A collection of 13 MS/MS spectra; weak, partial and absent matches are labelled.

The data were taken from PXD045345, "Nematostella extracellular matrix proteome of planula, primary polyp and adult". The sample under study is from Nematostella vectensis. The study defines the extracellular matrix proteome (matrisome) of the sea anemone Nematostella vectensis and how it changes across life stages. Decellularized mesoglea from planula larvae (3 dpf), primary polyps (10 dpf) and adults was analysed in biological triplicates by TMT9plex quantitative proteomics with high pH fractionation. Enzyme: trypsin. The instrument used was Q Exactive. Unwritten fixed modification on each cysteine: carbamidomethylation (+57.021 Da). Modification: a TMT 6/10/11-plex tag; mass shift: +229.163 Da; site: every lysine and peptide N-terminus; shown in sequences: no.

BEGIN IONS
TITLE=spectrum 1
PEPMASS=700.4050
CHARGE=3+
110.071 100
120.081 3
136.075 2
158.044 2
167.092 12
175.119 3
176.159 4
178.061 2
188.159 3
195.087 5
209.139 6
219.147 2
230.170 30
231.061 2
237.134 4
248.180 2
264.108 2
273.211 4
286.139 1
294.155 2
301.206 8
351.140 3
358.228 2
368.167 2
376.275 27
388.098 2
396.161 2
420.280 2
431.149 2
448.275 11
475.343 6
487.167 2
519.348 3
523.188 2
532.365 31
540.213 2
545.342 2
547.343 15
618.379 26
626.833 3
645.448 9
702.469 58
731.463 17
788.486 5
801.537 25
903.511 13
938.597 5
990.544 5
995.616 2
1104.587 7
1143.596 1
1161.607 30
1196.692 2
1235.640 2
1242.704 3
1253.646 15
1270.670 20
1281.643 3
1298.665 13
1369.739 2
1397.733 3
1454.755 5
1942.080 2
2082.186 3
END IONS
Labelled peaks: 110.071 = imm H, 702.469 = y5, 532.365 = y3, 230.170 = cleaved tag, 1161.607 = b10, 376.275 = y1, 618.379 = b4, 801.537 = y6, 1270.670 = a11, 731.463 = b5, 547.343 = b3, 903.511 = b7, 1298.665 = b11, 167.092 = int GH-CO, 448.275 = b2, 645.448 = y4, 301.206 = b1, 1104.587 = b9, 475.343 = y2, 209.139 = int HV-CO, 195.087 = int GH, 990.544 = b8, 938.597 = y7, 788.486 = b6, 1454.755 = b13, 237.134 = int HV, 273.211 = a1, 1281.643 = b11-NH3, 120.081 = imm F, 519.348 = a3, 1397.733 = b12, 420.280 = a2, 1369.739 = a12, 294.155 = int GHV, 396.161 = int SNGH, 1196.692 = y10, 995.616 = y8, 1143.596 = b10-H2O, 286.139 = int IGD
Best match: AFVAIGDSNGHVGLGVK [0.99]

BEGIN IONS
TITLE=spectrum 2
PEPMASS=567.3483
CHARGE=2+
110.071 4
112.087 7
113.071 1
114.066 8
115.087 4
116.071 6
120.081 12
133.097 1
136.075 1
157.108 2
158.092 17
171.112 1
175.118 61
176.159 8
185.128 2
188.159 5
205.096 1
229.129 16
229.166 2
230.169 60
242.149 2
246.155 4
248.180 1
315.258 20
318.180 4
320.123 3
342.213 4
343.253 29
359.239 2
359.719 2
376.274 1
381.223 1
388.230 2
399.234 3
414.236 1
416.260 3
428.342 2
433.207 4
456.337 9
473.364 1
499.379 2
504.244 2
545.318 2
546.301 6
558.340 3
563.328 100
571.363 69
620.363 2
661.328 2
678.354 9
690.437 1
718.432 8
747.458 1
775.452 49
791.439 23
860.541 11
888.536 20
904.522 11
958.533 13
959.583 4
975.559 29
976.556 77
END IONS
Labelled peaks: 563.328 = y5, 571.363 = b3, 175.118 = y1, 230.169 = cleaved tag, 775.452 = b5, 343.253 = b1, 791.439 = y7, 888.536 = b6, 315.258 = a1, 158.092 = y1-NH3, 229.129 = y2-NH3, 120.081 = imm F, 860.541 = a6, 456.337 = b2, 678.354 = y6, 718.432 = b4, 112.087 = imm R-NH3, 546.301 = y5-NH3, 246.155 = y2, 342.213 = y3-NH3, 318.180 = int FGL, 433.207 = int IDFG, 558.340 = precursor-H2O++, 416.260 = y4, 399.234 = y4-NH3, 320.123 = int DFG, 157.108 = y1-H2O, 185.128 = int LA, 428.342 = a2, 359.239 = y3, 661.328 = y6-NH3, 242.149 = int GLA, 690.437 = a4, 747.458 = a5, 205.096 = int FG, 171.112 = int GL
Best match: LIDFGLAR [0.50] / ILDFGLAR [0.30] / IIDFGLAR [0.15]
Leucine and isoleucine cannot be told apart here.

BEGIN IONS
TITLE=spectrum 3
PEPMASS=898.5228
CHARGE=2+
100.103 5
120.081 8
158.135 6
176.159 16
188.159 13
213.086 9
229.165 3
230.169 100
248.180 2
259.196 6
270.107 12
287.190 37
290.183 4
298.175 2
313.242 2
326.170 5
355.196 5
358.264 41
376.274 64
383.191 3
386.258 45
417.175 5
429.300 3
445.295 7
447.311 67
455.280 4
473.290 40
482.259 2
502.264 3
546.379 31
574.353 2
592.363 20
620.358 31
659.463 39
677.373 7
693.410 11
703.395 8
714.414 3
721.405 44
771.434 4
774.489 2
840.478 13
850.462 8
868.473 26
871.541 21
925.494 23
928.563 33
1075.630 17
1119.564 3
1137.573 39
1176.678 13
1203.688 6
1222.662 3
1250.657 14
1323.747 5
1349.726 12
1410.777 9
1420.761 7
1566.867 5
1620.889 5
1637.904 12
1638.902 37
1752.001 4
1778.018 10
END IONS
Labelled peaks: 230.169 = cleaved tag, 447.311 = y2, 376.274 = y1, 386.258 = b2, 721.405 = b5, 358.264 = a2, 473.290 = b3, 1137.573 = b9, 659.463 = y4, 287.190 = b1, 928.563 = y7, 620.358 = b4, 546.379 = y3, 868.473 = b6, 925.494 = b7, 871.541 = y6, 592.363 = a4, 1075.630 = y8, 1250.657 = b10, 1176.678 = y9, 840.478 = a6, 1349.726 = b11, 270.107 = int GPD, 693.410 = a5, 213.086 = int PD, 1410.777 = y11, 120.081 = imm F, 703.395 = b5-H2O, 850.462 = b6-H2O, 445.295 = a3, 1420.761 = b12, 259.196 = a1, 1323.747 = y10, 417.175 = int FGPD, 326.170 = int PDI, 455.280 = b3-H2O, 383.191 = int GPDI, 1119.564 = b9-H2O, 429.300 = y2-H2O, 1222.662 = a10, 774.489 = y5
Best match: GVSFTFGPDIVAK [0.99]

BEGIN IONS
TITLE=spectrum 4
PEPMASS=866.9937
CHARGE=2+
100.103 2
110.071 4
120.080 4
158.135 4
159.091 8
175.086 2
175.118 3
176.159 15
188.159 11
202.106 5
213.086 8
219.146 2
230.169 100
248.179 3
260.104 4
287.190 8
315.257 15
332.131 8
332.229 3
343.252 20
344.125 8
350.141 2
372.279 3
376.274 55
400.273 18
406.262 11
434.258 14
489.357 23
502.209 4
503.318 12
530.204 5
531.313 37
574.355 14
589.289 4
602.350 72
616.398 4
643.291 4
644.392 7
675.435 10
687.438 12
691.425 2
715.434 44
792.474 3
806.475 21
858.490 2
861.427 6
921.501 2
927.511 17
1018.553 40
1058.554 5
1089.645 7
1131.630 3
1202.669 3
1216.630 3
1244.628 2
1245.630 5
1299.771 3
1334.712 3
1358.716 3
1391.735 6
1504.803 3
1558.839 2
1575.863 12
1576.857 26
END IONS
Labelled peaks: 230.169 = cleaved tag, 602.350 = b4, 376.274 = y1, 715.434 = b5, 1018.553 = y6, 531.313 = b3, 489.357 = y2, 806.475 = y4, 343.252 = b1, 400.273 = b2, 927.511 = b7, 315.257 = a1, 574.355 = a4, 687.438 = a5, 503.318 = a3, 675.435 = y3, 159.091 = imm W, 344.125 = int PDM, 213.086 = int PD, 1058.554 = b8, 530.204 = int PDMW, 260.104 = int GMA, 643.291 = int PDMWI, 1131.630 = y7, 1202.669 = y8, 1216.630 = a9, 372.279 = a2, 1244.628 = b9, 921.501 = y5
Best match: LGMAIPDMWIK [0.99]

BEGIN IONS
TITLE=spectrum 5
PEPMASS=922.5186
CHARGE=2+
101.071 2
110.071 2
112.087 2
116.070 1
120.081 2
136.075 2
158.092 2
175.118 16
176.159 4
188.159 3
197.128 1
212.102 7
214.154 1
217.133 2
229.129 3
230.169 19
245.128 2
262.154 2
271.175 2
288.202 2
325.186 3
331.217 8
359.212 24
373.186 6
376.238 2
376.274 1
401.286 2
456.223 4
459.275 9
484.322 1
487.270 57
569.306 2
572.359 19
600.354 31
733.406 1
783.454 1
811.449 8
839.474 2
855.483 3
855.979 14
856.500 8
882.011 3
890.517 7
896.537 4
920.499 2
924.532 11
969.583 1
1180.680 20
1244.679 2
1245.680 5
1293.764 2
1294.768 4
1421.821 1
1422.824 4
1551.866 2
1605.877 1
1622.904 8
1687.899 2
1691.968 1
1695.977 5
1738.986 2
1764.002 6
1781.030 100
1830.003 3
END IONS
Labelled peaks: 487.270 = b2, 600.354 = b3, 359.212 = b1, 1180.680 = y10-CH4SO, 572.359 = a3, 230.169 = cleaved tag, 175.118 = y1, 924.532 = b6, 459.275 = a2, 331.217 = a1, 856.500 = y7-CH4SO, 811.449 = b5, 890.517 = precursor-CH4SO++, 212.102 = int PN, 373.186 = int PFQ, 896.537 = a6, 325.186 = int IPN, 1244.679 = y10, 158.092 = y1-NH3, 120.081 = imm F, 245.128 = int PF, 401.286 = y3, 217.133 = int PF-CO, 101.071 = imm Q, 569.306 = int PNIPF, 271.175 = y2-NH3, 288.202 = y2, 1293.764 = y11-CH4SO, 920.499 = y7, 112.087 = imm R-NH3, 1421.821 = y12-CH4SO, 484.322 = y4-CH4SO, 783.454 = a5, 969.583 = y8-CH4SO
Best match: EQIPNIPFQM[Oxidation]LLR [0.99]

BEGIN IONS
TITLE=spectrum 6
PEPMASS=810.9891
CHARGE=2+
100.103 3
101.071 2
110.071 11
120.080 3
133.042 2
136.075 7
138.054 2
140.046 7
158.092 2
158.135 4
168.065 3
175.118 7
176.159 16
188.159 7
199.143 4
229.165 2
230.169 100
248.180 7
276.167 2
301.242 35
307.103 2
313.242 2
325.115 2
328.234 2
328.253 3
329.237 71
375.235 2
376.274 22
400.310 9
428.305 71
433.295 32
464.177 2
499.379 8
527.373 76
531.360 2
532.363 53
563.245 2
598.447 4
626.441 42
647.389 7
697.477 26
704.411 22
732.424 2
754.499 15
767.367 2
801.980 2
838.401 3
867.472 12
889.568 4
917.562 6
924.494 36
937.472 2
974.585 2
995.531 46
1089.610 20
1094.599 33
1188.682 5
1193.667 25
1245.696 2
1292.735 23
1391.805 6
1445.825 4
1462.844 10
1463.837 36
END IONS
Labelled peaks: 230.169 = cleaved tag, 527.373 = b3, 428.305 = b2, 329.237 = b1, 532.363 = y3, 995.531 = y8, 626.441 = b4, 924.494 = y7, 301.242 = a1, 1094.599 = y9, 433.295 = y2, 697.477 = b5, 1193.667 = y10, 1292.735 = y11, 704.411 = y5, 376.274 = y1, 1089.610 = b9, 754.499 = b6, 867.472 = y6, 400.310 = a2, 499.379 = a3, 647.389 = y4, 136.075 = imm Y, 917.562 = b7, 1188.682 = b10, 598.447 = a4, 199.143 = int VV, 889.568 = a7, 801.980 = precursor-H2O++, 1245.696 = b11, 974.585 = b8
Best match: VVVVAGYGDVGK [0.99]

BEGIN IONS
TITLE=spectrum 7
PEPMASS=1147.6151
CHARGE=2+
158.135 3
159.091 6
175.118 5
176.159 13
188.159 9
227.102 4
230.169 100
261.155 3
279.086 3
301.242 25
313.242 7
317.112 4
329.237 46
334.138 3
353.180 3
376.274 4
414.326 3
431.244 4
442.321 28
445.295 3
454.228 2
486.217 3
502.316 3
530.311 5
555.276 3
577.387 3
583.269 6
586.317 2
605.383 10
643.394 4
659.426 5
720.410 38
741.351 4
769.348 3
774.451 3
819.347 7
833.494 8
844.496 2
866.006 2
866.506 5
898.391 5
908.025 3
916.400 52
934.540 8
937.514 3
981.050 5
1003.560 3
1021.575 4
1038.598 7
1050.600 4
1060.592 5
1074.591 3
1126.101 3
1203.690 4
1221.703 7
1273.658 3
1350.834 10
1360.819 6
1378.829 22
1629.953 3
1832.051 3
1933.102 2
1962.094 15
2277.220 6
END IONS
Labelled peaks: 230.169 = cleaved tag, 916.400 = y8, 329.237 = b1, 720.410 = b4, 442.321 = b2, 301.242 = a1, 1378.829 = b8, 1350.834 = a8, 605.383 = b3, 833.494 = b5, 934.540 = b6, 819.347 = y7, 159.091 = imm W, 1360.819 = b8-H2O, 583.269 = int PPGTTE, 981.050 = b14++, 898.391 = y8-H2O, 659.426 = int LTSK, 1021.575 = b7, 643.394 = int TSKP, 353.180 = int PPGT, 334.138 = y2, 414.326 = a2, 1629.953 = b11, 577.387 = a3, 486.217 = int PGTTE, 1003.560 = b7-H2O, 1273.658 = y9, 1832.051 = b13, 445.295 = int SK, 454.228 = int PPGTT, 866.006 = b12++
Best match: VLYDLTSKPPGTTEWE [0.99]

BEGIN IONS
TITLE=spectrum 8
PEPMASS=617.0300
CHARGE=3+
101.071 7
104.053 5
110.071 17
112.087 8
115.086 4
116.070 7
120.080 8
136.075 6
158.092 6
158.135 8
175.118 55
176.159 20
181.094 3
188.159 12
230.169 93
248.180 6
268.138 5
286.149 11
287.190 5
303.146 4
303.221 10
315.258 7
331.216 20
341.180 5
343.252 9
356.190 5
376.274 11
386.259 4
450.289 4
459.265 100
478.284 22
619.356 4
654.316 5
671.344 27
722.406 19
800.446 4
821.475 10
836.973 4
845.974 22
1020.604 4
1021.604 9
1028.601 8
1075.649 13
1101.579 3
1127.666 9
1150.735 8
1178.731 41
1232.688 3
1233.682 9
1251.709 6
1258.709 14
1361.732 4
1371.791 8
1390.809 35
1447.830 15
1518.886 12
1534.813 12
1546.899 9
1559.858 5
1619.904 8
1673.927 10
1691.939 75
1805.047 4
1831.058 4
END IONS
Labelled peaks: 459.265 = y4, 230.169 = cleaved tag, 175.118 = y1, 1178.731 = b6, 1390.809 = b8, 671.344 = y6, 478.284 = b2, 331.216 = b1, 722.406 = b4, 1447.830 = b9, 1258.709 = y9, 286.149 = y2-NH3, 303.221 = a1, 821.475 = b5, 1546.899 = b10, 1127.666 = y8, 112.087 = imm R-NH3, 120.080 = imm F, 1150.735 = a6, 1028.601 = y7, 1371.791 = y10, 101.071 = imm Q, 158.092 = y1-NH3, 104.053 = imm M, 654.316 = y6-NH3, 450.289 = a2
Best match: TFIMVKPDGVQR [0.99]

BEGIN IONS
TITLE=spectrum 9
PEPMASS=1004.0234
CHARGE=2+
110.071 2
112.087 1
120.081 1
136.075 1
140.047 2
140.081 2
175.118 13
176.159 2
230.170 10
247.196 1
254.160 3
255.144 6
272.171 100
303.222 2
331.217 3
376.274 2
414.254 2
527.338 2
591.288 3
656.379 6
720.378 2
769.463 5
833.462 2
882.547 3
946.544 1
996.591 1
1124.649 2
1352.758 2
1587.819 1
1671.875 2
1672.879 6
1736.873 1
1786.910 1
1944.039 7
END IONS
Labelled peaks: 272.171 = y2, 175.118 = y1, 230.170 = cleaved tag, 656.379 = b4-CH4SO, 255.144 = y2-NH3, 769.463 = b5-CH4SO, 591.288 = y5, 882.547 = b6-CH4SO, 331.217 = b1, 254.160 = y2-H2O, 303.222 = a1, 720.378 = b4, 833.462 = b5, 414.254 = b2-CH4SO, 1671.875 = b13-CH4SO, 1352.758 = b10-CH4SO, 1124.649 = b8-CH4SO, 527.338 = b3-CH4SO, 996.591 = b7-CH4SO, 112.087 = imm R-NH3, 120.081 = imm F, 946.544 = b6
Best match: TM[Oxidation]LELINQLDGFDPR [0.99]

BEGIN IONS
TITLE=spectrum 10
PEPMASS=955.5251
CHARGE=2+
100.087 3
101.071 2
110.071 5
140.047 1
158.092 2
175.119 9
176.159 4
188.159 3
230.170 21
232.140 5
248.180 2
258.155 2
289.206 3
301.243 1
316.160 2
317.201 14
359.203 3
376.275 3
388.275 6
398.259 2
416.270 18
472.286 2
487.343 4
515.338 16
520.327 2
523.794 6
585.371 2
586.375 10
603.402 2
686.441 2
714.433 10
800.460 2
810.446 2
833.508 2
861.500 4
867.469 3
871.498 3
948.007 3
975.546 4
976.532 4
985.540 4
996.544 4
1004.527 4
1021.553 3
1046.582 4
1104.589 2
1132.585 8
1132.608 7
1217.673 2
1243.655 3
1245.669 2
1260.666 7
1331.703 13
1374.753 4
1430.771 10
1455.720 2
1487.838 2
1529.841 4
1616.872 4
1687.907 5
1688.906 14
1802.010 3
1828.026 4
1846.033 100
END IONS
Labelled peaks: 230.170 = cleaved tag, 416.270 = b2, 515.338 = b3, 317.201 = b1, 1331.703 = y12-CH4SO, 714.433 = b5, 586.375 = b4, 1430.771 = y13-CH4SO, 175.119 = y1, 1260.666 = y11-CH4SO, 1132.608 = y10-CH4SO, 388.275 = a2, 1046.582 = b8, 1529.841 = y14-CH4SO, 985.540 = y9-CH4SO, 1374.753 = b11, 975.546 = b7, 861.500 = b6, 487.343 = a3, 1243.655 = b10-H2O, 289.206 = a1, 359.203 = y3-CH4SO, 871.498 = y8-CH4SO, 800.460 = y7-CH4SO, 158.092 = y1-NH3, 1487.838 = b12, 833.508 = a6, 686.441 = a5, 472.286 = y4-CH4SO, 101.071 = imm Q, 585.371 = y5-CH4SO, 398.259 = b2-H2O, 258.155 = y2-CH4SO
Best match: SVVAQFNASQLITM[Oxidation]R [0.99]

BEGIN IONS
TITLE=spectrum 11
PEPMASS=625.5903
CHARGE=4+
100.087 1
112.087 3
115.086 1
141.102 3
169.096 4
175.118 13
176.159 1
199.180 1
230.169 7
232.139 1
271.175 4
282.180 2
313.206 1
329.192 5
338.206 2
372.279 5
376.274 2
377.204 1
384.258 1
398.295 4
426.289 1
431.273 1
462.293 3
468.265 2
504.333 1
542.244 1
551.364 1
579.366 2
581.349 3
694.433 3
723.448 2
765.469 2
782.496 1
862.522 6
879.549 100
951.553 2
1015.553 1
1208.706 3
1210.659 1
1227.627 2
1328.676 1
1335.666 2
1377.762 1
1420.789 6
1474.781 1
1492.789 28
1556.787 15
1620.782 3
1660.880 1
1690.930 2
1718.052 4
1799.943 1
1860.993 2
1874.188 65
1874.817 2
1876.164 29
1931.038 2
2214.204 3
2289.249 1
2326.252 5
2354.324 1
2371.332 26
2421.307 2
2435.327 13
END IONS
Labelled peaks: 879.549 = y8, 1556.787 = b12-CH4SO, 175.118 = y1, 230.169 = cleaved tag, 862.522 = y8-NH3, 1420.789 = y13, 329.192 = y3, 1208.706 = y11, 581.349 = y5-NH3, 694.433 = y6-NH3, 112.087 = imm R-NH3, 1620.782 = b12, 462.293 = a2, 1690.930 = y15, 1227.627 = b9-CH4SO, 468.265 = y4-NH3, 765.469 = y7-NH3, 282.180 = int PAL, 426.289 = b2-CH4SO, 232.139 = y2, 1328.676 = b10-CH4SO, 551.364 = int PALLR, 542.244 = int PDTLD, 782.496 = y7, 1015.553 = b7-CH4SO, 377.204 = b1
Best match: M[Oxidation]IM[Oxidation]ATNRPDTLDPALLRPGR [0.90]

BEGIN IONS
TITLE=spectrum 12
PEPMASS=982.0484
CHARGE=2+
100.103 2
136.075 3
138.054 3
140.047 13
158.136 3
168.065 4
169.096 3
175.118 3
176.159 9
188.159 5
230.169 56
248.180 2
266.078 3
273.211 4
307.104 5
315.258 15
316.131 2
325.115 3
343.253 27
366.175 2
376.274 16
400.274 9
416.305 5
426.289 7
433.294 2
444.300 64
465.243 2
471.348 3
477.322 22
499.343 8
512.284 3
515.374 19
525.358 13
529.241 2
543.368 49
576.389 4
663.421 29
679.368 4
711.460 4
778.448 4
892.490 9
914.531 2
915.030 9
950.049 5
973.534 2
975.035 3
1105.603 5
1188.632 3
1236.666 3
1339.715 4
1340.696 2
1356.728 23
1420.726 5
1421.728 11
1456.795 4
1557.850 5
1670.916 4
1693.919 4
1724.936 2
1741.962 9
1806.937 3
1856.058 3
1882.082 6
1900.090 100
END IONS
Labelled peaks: 444.300 = b2, 230.169 = cleaved tag, 543.368 = b3, 663.421 = y4, 343.253 = b1, 1356.728 = y11-CH4SO, 477.322 = y2, 515.374 = a3, 376.274 = y1, 315.258 = a1, 525.358 = b3-H2O, 892.490 = y6, 426.289 = b2-H2O, 1420.726 = y11, 950.049 = precursor-CH4SO++, 1105.603 = y8, 416.305 = a2, 778.448 = y5, 576.389 = y3, 711.460 = b5, 1236.666 = b10-CH4SO, 1188.632 = y9-CH4SO, 169.096 = int PA, 973.534 = precursor-NH3++, 316.131 = int PAM[Oxidation], 529.241 = int PAM[Oxidation]NV
Best match: LTVPAM[Oxidation]NVNDSVTK [0.99]

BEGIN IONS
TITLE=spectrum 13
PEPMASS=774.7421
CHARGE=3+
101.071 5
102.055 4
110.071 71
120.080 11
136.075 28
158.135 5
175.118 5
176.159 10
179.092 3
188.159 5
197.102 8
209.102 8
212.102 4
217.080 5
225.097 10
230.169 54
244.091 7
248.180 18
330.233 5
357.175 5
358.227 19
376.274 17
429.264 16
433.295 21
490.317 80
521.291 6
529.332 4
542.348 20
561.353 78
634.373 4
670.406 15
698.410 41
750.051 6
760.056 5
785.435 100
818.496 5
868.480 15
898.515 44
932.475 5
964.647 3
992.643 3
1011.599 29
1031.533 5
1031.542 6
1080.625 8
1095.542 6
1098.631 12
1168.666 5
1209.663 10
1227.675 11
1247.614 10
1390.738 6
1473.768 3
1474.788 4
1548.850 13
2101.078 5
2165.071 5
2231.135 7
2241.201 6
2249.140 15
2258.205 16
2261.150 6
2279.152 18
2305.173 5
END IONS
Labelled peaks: 785.435 = b5, 490.317 = y3, 561.353 = y4, 110.071 = imm H, 230.169 = cleaved tag, 898.515 = b6, 698.410 = y5, 1011.599 = b7, 136.075 = imm Y, 433.295 = y2, 542.348 = b3, 358.227 = b1, 376.274 = y1, 429.264 = b2, 670.406 = b4, 868.480 = y7-CH4SO, 1098.631 = b8, 1227.675 = b9, 1247.614 = y10-CH4SO, 225.097 = int SH, 1209.663 = b9-H2O, 1080.625 = b8-H2O, 209.102 = int HA, 197.102 = int SH-CO, 244.091 = int QD, 1095.542 = y8, 1390.738 = b10, 1031.542 = y8-CH4SO, 330.233 = a1, 932.475 = y7, 357.175 = int LQD, 101.071 = imm Q, 217.080 = int SE, 102.055 = imm E, 1473.768 = b11-CH4SO
Best match: QALQDLLSEYM[Oxidation]SHAGGK [0.98]